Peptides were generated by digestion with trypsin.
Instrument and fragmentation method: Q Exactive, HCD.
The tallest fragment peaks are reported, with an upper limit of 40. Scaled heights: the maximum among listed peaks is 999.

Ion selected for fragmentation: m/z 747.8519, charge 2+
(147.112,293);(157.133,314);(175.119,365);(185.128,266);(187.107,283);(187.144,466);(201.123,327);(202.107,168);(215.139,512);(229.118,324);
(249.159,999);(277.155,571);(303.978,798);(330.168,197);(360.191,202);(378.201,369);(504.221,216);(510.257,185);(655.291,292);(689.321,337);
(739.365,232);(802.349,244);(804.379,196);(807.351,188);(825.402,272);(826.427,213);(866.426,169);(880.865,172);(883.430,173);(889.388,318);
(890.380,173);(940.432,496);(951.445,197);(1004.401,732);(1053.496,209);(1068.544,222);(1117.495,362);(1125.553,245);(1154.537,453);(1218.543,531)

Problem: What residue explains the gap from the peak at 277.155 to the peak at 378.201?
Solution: The separation is 101.046, consistent with threonine (T) at residue mass 101.048.

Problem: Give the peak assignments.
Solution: y_1 +R (175.119), y_5 (655.291), y_6 +F (802.349), y_7 +S (889.388), y_8 +D (1004.401), y_9 +L (1117.495), y_10 +T (1218.543), b_2 +YL (277.155), b_3 +T (378.201), y_9-CH4SO (1053.496), b_3-H2O (360.191), a_2 (249.159), int(TLD) (330.168)

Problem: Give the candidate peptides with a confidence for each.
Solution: YLTLDSFDAM[+15.9949]FR - very high, 99%

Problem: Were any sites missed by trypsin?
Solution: No site was missed.